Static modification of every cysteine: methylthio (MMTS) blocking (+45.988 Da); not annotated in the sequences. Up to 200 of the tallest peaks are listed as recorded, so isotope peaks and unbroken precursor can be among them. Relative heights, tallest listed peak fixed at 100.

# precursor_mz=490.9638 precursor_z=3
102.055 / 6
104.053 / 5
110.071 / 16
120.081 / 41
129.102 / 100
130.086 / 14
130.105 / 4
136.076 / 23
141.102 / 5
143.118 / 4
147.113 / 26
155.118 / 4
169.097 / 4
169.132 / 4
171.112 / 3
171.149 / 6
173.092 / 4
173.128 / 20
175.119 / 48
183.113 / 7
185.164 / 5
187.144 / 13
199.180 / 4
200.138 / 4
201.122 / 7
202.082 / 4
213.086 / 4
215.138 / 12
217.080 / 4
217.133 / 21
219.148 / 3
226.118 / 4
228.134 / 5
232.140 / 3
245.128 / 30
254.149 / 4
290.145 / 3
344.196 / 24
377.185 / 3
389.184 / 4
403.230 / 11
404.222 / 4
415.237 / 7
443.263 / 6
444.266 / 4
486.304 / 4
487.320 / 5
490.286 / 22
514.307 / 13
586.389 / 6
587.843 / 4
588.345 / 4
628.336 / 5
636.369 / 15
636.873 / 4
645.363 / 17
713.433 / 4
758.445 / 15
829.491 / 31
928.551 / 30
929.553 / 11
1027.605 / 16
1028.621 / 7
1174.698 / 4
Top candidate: KAPFVVALNKIDR [0.99]
Calculated monoisotopic mass: 1469.8718 Da; Mass error: -1.5 ppm; Bonds covered: 10 of 12; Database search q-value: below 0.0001; Source protein: Eukaryotic translation initiation factor 5B (FUN12, P39730); Neutral mass: 1469.870 Da; Order taken from the database: K1-A2, N9-K10
Peak assignments:
* 175.119 = y1
* 290.145 = y2
* 403.230 = y3
* 645.363 = y5
* 758.445 = y6
* 829.491 = y7
* 928.551 = y8
* 1027.605 = y9
* 514.307 = y9++
* 1174.698 = y10
* 587.843 = y10++
* 636.369 = y11++
* 200.138 = b2
* 713.433 = b7
* 628.336 = y5-NH3
* 183.113 = b2-NH3
* 344.196 = PFV internal
* 443.263 = PFVV internal
* 120.081 = F immonium
* 588.345 = y10++ iso1
* 636.873 = y11++ iso1
* 929.553 = y8 iso1

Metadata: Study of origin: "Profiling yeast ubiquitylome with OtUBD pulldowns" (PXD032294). The sample was prepared from Saccharomyces cerevisiae. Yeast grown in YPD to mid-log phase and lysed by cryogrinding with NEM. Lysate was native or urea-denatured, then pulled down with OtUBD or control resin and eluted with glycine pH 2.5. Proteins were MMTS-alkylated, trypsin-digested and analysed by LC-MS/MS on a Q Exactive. Sample conditions: material: whole cell lysate, affinity pulldown eluate; medium: YPD; time: mid-exponential phase. The proteins had been digested by trypsin. Analysis was carried out on Q Exactive.